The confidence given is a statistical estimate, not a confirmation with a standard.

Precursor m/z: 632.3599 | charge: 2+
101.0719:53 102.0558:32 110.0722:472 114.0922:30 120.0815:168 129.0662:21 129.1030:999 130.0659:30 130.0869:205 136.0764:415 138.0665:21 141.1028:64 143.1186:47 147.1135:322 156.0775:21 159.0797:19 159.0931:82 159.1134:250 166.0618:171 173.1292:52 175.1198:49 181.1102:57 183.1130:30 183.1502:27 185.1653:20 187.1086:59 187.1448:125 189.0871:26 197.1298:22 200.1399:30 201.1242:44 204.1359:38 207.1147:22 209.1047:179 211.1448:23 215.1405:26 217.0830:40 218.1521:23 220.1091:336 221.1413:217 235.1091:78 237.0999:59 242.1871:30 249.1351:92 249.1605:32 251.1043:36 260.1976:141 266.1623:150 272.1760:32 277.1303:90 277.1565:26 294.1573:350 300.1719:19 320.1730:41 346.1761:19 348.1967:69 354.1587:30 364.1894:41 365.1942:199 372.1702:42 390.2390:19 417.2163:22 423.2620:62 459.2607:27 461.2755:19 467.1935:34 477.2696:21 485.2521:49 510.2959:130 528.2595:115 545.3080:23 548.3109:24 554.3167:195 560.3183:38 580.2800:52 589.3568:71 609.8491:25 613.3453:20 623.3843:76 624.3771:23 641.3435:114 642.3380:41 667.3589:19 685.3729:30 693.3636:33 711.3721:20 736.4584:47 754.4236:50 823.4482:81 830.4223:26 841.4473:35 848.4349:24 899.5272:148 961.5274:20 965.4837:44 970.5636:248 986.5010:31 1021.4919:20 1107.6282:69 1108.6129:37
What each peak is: 147.11 = y1+ +K; 260.20 = y2+ +L; 423.26 = y3+ +Y; 510.30 = y4+ +S; 623.38 = y5+ +I; 736.46 = y6+ +I; 899.53 = y7+ +Y; 970.56 = y8+ +A; 1107.63 = y9+ +H; 554.32 = y9++; 294.16 = b2+ +(cam)-VH; 365.19 = b3+ +A; 528.26 = b4+ +Y; 641.34 = b5+ +I; 754.42 = b6+ +I; 130.09 = y1-NH3+; 242.19 = y2-H2O+; 477.27 = y8-NH3++; 545.31 = y9-H2O++; 823.45 = b7-H2O+; 129.10 = a1+; 266.16 = a2+; 613.35 = a5+; 173.13 = int(IS-CO); 181.11 = int(HA-CO); 183.11 = int(IS-H2O); 201.12 = int(IS); 207.11 = int(AY-CO); 209.10 = int(HA); 235.11 = int(AY); 249.16 = int(YI-CO); 251.10 = int(SY); 277.16 = int(YI); 346.18 = int(ISY-H2O); 364.19 = int(ISY); 372.17 = int(HAY); 390.24 = int(YII); 461.28 = int(AYII); 485.25 = int(HAYI); 110.07 = H immonium; 136.08 = Y immonium
Best candidate: (cam)-VHAYIISYLK
Probability correct: 90%
Modified residues: carbamidomethylation on the N-terminus | Theoretical neutral mass: 1262.7023 Da | Mass error: +2.3 ppm | Share of listed intensity explained: 63% | Bond coverage: 9 of 9 | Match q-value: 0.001 | Precursor neutral mass: 1262.705 Da | Residues whose order the peaks leave open: none

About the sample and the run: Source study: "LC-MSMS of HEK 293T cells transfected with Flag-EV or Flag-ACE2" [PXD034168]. Species sampled: Homo sapiens. The sample: strain: HEK293T; material: cell lysate; genotype: Flag empty vector; treatment: bait: none (Flag empty vector control); extract: anti-FLAG M2 immunoprecipitation, whole gel lane. The peptides result from digestion with trypsin. The measurements used Q Exactive HF as the mass spectrometer and HCD for fragmentation.